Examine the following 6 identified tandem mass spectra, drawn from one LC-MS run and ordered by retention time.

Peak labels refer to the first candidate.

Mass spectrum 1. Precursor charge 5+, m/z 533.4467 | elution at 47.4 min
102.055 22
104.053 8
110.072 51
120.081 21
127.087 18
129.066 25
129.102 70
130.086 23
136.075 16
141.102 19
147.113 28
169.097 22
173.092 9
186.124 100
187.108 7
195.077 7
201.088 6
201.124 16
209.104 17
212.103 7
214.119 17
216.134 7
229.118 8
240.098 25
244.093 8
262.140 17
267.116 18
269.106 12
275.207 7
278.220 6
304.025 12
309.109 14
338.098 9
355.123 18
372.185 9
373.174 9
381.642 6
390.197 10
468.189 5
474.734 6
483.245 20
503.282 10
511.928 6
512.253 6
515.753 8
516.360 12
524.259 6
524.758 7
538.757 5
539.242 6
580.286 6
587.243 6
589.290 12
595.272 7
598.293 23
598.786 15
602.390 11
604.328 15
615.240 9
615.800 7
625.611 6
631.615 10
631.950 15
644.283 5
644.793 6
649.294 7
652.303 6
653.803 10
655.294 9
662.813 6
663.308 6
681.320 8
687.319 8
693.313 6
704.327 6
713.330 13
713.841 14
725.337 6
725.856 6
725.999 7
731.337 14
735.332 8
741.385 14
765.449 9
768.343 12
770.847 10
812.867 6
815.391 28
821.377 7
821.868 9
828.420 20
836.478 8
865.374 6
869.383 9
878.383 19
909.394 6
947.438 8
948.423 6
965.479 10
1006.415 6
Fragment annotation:
- y1 +K, 147.113
- y2 +D, 262.140
- y3 +Q, 390.197
- y4 +L, 503.282
- y5 +T, 604.328
- y6 +H, 741.385
- y7 +S, 828.420
- y8 +H, 965.479
- y8++, 483.245
- y10++ +TE, 598.293
- y11++ +E, 662.813
- y12++ +T, 713.330
- y13++ +D, 770.847
- y14++ +T, 821.377
- y15++ +N, 878.383
- y16+++ +H, 631.615
- y17+++ +A, 655.294
- y19+++ +DL, 731.337
- b2 +NV, 214.119
- y1-H2O, 129.102
- y1-NH3, 130.086
- y3-H2O, 372.185
- y3-NH3, 373.174
- y8-NH3++, 474.734
- y9-H2O++, 538.757
- y10-H2O++, 589.290
- y11-H2O++, 653.803
- y12-H2O++, 704.327
- y14-NH3++, 812.867
- y15-H2O++, 869.383
- b6-H2O, 681.320
- a2, 186.124
- internal VE-CO, 201.124
- internal AH, 209.104
- internal VE, 229.118
- internal QD, 244.093
- E immonium, 102.055
- H immonium, 110.072
- y16+++ 13C, 631.950
Assignment: NVEQDLAHNTDTETEHSHTLQDK picked at isotope +1 - 0.99
Theoretical neutral mass: 2661.1903 Da
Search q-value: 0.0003
Observed mass: 2662.197 Da (M+1 peak)

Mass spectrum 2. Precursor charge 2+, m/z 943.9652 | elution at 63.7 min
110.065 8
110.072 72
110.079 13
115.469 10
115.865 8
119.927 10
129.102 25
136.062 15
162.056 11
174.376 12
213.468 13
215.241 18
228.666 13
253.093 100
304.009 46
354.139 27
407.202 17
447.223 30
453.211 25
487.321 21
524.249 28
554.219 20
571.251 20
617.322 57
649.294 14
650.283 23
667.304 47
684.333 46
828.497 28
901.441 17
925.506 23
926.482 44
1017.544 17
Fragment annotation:
- y4, 447.223
- y6 +GI, 617.322
- y10, 1017.544
- b2 +HD, 253.093
- b3 +T, 354.139
- b4 +V, 453.211
- b5 +A, 524.249
- y1-H2O, 129.102
- H immonium, 110.072
Assignment: HDTVATDEVSTIGINGEK picked at isotope +1 - 0.90
Theoretical neutral mass: 1884.9065 Da
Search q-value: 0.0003
Observed mass: 1885.916 Da (M+1 peak)

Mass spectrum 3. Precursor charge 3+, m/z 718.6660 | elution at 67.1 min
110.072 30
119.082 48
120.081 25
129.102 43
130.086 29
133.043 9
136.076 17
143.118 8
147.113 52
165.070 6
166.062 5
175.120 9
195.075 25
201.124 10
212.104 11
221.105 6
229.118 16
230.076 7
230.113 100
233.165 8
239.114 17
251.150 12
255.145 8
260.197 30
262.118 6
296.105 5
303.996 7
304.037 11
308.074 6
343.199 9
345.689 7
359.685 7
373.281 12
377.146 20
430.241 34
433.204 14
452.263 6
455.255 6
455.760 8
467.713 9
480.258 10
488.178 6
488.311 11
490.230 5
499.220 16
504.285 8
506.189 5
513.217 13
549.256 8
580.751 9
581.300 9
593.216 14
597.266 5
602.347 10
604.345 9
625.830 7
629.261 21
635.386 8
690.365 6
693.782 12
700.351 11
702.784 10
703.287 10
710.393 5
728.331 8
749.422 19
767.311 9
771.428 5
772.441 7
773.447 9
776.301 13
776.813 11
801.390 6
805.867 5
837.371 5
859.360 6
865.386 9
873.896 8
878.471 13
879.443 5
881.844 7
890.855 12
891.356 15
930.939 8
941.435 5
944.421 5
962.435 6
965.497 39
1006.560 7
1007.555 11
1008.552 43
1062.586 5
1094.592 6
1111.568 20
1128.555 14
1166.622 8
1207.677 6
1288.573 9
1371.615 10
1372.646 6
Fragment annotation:
- y1 +K, 147.113
- y2 +I, 260.197
- y3 +I, 373.281
- y4 +D, 488.311
- y5 +N, 602.347
- y6 +F, 749.422
- y7 +E, 878.471
- y8 +S, 965.497
- y9 +Y, 1128.555
- y10 +C(cam), 1288.573
- y13++ +THM(ox), 837.371
- y15++ +IH, 962.435
- b2 +TQ, 230.113
- b3 +I, 343.199
- b4 +H, 480.258
- b5 +T, 581.300
- b6++ +H, 359.685
- b7 +M(ox), 865.386
- b7++, 433.204
- b8++ +C(cam), 513.217
- b11++ +YSE, 702.784
- b14++ +FND, 890.855
- y1-H2O, 129.102
- y1-NH3, 130.086
- b2-H2O, 212.104
- b6-H2O, 700.351
- b10-H2O++, 629.261
- b11-H2O++, 693.782
- b12-H2O++, 767.311
- b14-H2O++, 881.844
- a4, 452.263
- internal DI-CO, 201.124
- internal HT-H2O, 221.105
- internal DI, 229.118
- internal ND, 230.076
- internal HT, 239.114
- internal IH, 251.150
- internal FN, 262.118
- internal M(ox)C(cam), 308.074
- internal FND, 377.146
- internal FNDI, 490.230
- internal EFND, 506.189
- H immonium, 110.072
- F immonium, 120.081
- C(cam) immonium, 133.043
- Y immonium, 136.076
- b11++ 13C, 703.287
- b14++ 13C, 891.356
Assignment: TQIHTHM(ox)C(cam)YSEFNDIIK picked at isotope +1 - 0.99
Theoretical neutral mass: 2151.9718 Da
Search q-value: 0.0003
Observed mass: 2152.976 Da (M+1 peak)

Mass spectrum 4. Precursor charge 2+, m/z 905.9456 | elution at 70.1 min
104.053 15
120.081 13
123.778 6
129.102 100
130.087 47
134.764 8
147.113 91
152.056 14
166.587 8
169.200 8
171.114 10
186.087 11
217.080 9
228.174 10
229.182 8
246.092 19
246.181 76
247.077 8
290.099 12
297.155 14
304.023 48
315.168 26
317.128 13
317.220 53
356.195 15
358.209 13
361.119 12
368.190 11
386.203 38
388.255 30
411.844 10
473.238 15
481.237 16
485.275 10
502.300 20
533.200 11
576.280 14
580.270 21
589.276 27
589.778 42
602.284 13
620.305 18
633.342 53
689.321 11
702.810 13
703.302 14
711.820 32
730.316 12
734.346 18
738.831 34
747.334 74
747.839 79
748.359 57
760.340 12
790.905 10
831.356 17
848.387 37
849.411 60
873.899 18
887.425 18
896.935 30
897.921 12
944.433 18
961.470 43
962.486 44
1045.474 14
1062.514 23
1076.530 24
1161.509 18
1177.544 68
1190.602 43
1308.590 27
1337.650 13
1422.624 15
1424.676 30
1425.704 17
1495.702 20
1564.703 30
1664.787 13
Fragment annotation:
- y1 +K, 147.113
- y2 +V, 246.181
- y3 +A, 317.220
- y4 +A, 388.255
- y5 +N, 502.300
- y6 +M, 633.342
- y7 +D, 748.359
- y8 +T, 849.411
- y9 +L, 962.486
- y10 +N, 1076.530
- y11 +N, 1190.602
- y12 +F, 1337.650
- y13 +S, 1424.676
- y14 +A, 1495.702
- b3 +KGE, 315.168
- b4 +A, 386.203
- b5 +S, 473.238
- b6 +F, 620.305
- b7 +N, 734.346
- b8 +N, 848.387
- b9 +L, 961.470
- b9++, 481.237
- b10 +T, 1062.514
- b11 +D, 1177.544
- b11++, 589.276
- b12 +M, 1308.590
- b13 +N, 1422.624
- b13++, 711.820
- b14++ +A, 747.334
- b15 +A, 1564.703
- y1-H2O, 129.102
- y1-NH3, 130.087
- y5-NH3, 485.275
- y16-NH3, 1664.787
- b3-H2O, 297.155
- b4-H2O, 368.190
- b6-H2O, 602.284
- b8-NH3, 831.356
- b9-NH3, 944.433
- b10-NH3, 1045.474
- b11-H2O++, 580.270
- b13-H2O++, 702.810
- b13-NH3++, 703.302
- b14-NH3++, 738.831
- a4, 358.209
- p-NH3++, 896.935
- internal AV, 171.114
- internal NA, 186.087
- internal TD, 217.080
- internal MN, 246.092
- internal MNA, 317.128
- internal NAAV, 356.195
- internal DMN, 361.119
- M immonium, 104.053
- F immonium, 120.081
- b11++ 13C, 589.778
- b14++ 13C, 747.839
Assignment: KGEASFNNLTDMNAAVK picked at isotope +1 - 0.99
Theoretical neutral mass: 1808.8727 Da
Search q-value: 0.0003
Observed mass: 1809.877 Da (M+1 peak)

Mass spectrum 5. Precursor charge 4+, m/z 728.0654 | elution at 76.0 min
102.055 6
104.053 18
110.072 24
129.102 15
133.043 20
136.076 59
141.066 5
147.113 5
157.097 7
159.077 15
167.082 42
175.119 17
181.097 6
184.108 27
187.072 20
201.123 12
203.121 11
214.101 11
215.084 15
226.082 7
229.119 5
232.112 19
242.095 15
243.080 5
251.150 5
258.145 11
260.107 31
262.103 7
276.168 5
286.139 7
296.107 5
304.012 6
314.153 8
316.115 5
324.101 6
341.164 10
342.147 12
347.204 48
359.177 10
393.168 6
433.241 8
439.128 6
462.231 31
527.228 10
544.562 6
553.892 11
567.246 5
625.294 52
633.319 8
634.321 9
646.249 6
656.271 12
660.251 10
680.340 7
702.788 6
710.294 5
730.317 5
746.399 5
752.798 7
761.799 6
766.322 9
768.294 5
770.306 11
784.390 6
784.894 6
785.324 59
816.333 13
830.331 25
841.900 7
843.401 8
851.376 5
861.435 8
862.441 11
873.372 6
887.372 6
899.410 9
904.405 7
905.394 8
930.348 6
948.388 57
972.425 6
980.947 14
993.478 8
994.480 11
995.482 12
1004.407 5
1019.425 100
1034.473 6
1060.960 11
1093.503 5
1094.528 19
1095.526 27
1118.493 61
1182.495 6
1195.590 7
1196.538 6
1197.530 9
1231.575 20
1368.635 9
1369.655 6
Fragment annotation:
- y1 +R, 175.119
- y2 +T, 276.168
- y3 +A, 347.204
- y4 +D, 462.231
- y5 +Y, 625.294
- y6 +C(cam), 785.324
- y6++, 393.168
- y7 +Y, 948.388
- y8 +A, 1019.425
- y9 +V, 1118.493
- y10 +L, 1231.575
- y11 +H, 1368.635
- y13++ +KA, 784.390
- y14++ +D, 841.900
- y15++ +D, 899.410
- y17++ +C(cam)Y, 1060.960
- y19++ +EN, 1182.495
- b2 +QM, 260.107
- b3 +V, 359.177
- b20+++, 816.333
- y6-NH3, 768.294
- b2-H2O, 242.095
- b2-NH3, 243.080
- b3-H2O, 341.164
- b3-NH3, 342.147
- b5-H2O, 527.228
- b6-H2O, 656.271
- b7-H2O, 770.306
- b8-H2O, 930.348
- b13-H2O++, 761.799
- b14-H2O++, 830.331
- b15-NH3++, 887.372
- b17-NH3++, 972.425
- a2, 232.112
- internal VG-CO, 129.102
- internal VG, 157.097
- internal GE-CO, 159.077
- internal GE, 187.072
- internal HL, 251.150
- internal VGE, 286.139
- internal C(cam)Y-CO, 296.107
- internal GEE, 316.115
- internal C(cam)Y, 324.101
- internal C(cam)YD, 439.128
- E immonium, 102.055
- M immonium, 104.053
- H immonium, 110.072
- C(cam) immonium, 133.043
- Y immonium, 136.076
- y13++ 13C, 784.894
Assignment: QMVGEENC(cam)YDDKAHLVAYC(cam)YDATR picked at isotope +1 - 0.99
Theoretical neutral mass: 2907.2262 Da
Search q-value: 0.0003
Observed mass: 2908.232 Da (M+1 peak)

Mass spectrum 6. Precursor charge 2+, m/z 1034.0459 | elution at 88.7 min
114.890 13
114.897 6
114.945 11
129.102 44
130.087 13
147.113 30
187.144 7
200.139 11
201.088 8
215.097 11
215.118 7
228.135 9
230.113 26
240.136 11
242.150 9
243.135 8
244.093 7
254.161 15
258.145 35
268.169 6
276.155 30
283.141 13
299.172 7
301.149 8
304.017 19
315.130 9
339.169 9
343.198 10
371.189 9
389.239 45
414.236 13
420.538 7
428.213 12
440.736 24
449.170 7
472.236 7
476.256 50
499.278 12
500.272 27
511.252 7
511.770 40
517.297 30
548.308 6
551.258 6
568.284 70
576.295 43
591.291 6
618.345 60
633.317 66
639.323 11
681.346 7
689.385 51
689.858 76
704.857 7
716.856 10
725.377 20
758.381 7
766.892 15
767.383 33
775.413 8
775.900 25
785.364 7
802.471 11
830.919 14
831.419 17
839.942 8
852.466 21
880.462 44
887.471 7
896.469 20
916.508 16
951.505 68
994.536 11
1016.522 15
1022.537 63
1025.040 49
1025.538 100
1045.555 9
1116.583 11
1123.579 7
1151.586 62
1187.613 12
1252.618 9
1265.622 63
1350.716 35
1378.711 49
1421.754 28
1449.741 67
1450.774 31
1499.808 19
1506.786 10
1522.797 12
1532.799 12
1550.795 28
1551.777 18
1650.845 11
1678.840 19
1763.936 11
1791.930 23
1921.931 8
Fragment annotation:
- y1 +K, 147.113
- y2 +E, 276.155
- y3 +L, 389.239
- y4 +Q, 517.297
- y5 +T, 618.345
- y6 +A, 689.385
- y7 +I, 802.471
- y8 +N, 916.508
- y9 +E, 1045.555
- y10 +A, 1116.583
- y11 +A, 1187.613
- y14 +AQL, 1499.808
- b2 +RP, 254.161
- b5 +QAN(deam), 568.284
- b6 +A, 639.323
- b7 +Q, 767.383
- b8 +L, 880.462
- b9 +A, 951.505
- b9++, 476.256
- b10 +A, 1022.537
- b10++, 511.770
- b11 +E, 1151.586
- b11++, 576.295
- b12 +N, 1265.622
- b12++, 633.317
- b13 +I, 1378.711
- b13++, 689.858
- b14 +A, 1449.741
- b14++, 725.377
- b15 +T, 1550.795
- b15++, 775.900
- b16 +Q, 1678.840
- b16++, 839.942
- b17 +L, 1791.930
- b17++, 896.469
- y1-H2O, 129.102
- y1-NH3, 130.087
- y2-H2O, 258.145
- y4-NH3, 500.272
- b5-NH3, 551.258
- b13-NH3++, 681.346
- b14-NH3++, 716.856
- b15-H2O, 1532.799
- b15-H2O++, 766.892
- b16-H2O++, 830.919
- b16-NH3++, 831.419
- b17-H2O++, 887.471
- a8, 852.466
- a13, 1350.716
- a14, 1421.754
- a15, 1522.797
- a17, 1763.936
- p-H2O++, 1025.040
- p-NH3++, 1025.538
- internal NI-CO, 200.139
- internal AE, 201.088
- internal NI, 228.135
- internal TQ, 230.113
- internal QL, 242.150
- internal LE, 243.135
- internal EN, 244.093
- internal ATQ-H2O, 283.141
- internal NIA, 299.172
- internal ATQ, 301.149
- internal QAN(deam), 315.130
- internal TQL, 343.198
- internal IATQ, 414.236
- internal N(deam)AQL, 428.213
Assignment: RPQAN(deam)AQLAAENIATQLEK - 0.95
Theoretical neutral mass: 2066.0756 Da
Observed mass: 2066.077 Da

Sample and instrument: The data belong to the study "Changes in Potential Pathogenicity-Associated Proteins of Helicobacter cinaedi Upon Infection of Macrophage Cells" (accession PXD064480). Sample species: Helicobacter cinaedi CCUG 18818 = ATCC BAA-847. Sample details: strain: ATCC BAA-847. The sample was digested using trypsin. The experiment used Q Exactive HF as its mass spectrometer.